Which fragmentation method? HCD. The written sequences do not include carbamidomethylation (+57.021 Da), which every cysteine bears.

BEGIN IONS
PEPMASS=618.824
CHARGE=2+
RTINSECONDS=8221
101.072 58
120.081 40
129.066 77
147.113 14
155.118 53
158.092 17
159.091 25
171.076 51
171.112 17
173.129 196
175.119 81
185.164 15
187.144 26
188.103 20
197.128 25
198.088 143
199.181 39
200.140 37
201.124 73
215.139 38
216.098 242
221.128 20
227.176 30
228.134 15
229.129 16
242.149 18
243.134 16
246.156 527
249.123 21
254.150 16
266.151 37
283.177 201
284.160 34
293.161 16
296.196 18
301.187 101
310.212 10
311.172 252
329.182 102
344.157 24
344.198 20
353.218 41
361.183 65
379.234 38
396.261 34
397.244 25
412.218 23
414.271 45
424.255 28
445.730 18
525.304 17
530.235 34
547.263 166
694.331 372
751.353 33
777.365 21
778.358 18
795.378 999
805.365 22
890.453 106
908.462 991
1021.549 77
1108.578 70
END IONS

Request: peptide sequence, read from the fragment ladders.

Neutral mass 1235.633 Da (precursor m/z 618.824, 2+).

Reading the y ions from the C-terminus, with water plus a proton (19.018) as the start:
y1 175.119: +156.101 = R
y2 246.156: +71.037 = A
y3 361.183: +115.027 = D
y4 547.263: +186.080 = W
y5 694.331: +147.068 = F
y6 795.378: +101.047 = T
y7 908.462: +113.084 = L/I
y8 1021.549: +113.087 = L/I
y9 1108.578: +87.029 = S
Remainder from the last y ion to MH+: 128.06 = perhaps Q, or A + G (order unknown)

b-ion series, N-terminus onward, starting at 1.007 (a proton):
b? 129.066: +128.059 = perhaps Q, or A + G (order unknown)
b? 216.098: +87.032 = S
b? 329.182: +113.084 = L/I

Result: (128.059 Da)SLLTFWDAR, incomplete where a mass is shown. L is written for L/I.

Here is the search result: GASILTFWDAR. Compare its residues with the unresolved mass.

128.059 = GA (calculated 128.059)
Total: 1235.630 Da calculated, 1235.633 Da from the precursor.

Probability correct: 99%
Fragment annotation: 101.07 a2, 120.08 imm. F, 129.07 b2, 158.09 y1-NH3, 159.09 imm. W, 173.13 internal-SI-CO, 175.12 y1, 187.14 internal-LT-CO, 188.10 a3, 197.13 internal-LT-H2O, 198.09 b3-H2O, 199.18 internal-IL-CO, 201.12 internal-SI, 215.14 internal-LT, 216.10 b3, 221.13 internal-TF-CO, 227.18 internal-IL, 229.13 y2-NH3, 246.16 y2, 249.12 internal-TF, 301.19 a4, 311.17 b4-H2O, 329.18 b4, 344.16 y3-NH3, 361.18 y3, 424.26 b5-H2O, 445.73 y7-H2O++, 525.30 b6-H2O, 530.24 y4-NH3, 547.26 y4, 694.33 y5, 777.37 y6-H2O, 778.36 y6-NH3, 795.38 y6, 890.45 y7-H2O, 908.46 y7, 1021.55 y8, 1108.58 y9